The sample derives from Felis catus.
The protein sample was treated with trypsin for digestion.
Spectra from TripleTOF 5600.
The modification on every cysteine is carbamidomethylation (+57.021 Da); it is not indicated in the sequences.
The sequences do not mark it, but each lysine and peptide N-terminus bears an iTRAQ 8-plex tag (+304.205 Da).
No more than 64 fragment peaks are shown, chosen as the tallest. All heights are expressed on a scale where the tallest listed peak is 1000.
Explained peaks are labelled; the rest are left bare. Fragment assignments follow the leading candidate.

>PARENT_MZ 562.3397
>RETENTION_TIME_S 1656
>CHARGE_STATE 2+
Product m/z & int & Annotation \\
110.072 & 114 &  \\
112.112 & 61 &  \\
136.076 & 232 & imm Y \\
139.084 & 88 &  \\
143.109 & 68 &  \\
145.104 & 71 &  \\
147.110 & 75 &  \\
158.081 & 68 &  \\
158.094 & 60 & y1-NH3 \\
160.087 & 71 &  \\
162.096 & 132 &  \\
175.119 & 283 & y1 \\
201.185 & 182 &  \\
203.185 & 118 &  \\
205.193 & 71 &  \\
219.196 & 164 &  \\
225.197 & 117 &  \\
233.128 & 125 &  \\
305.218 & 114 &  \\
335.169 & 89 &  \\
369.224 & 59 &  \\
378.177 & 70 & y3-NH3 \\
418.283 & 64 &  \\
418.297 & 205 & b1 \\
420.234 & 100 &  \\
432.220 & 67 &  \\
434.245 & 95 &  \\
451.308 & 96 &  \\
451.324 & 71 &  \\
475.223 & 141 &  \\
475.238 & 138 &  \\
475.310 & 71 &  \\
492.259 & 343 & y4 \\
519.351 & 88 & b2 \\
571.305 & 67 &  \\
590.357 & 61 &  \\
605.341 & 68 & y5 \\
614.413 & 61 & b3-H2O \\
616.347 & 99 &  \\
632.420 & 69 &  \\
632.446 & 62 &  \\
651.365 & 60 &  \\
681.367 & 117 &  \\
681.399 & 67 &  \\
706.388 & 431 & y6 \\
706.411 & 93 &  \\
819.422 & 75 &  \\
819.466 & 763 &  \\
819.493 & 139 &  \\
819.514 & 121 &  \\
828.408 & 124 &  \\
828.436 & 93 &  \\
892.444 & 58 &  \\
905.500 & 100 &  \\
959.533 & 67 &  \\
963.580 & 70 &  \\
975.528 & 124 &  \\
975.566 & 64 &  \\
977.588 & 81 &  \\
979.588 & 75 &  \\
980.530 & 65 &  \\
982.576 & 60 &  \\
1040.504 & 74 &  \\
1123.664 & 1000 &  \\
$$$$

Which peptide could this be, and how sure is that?
ITIPYGR
Chance of being right: 95%

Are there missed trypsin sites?
There are none.

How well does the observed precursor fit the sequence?
Calculated m/z: 562.3425; error: -4.9 ppm.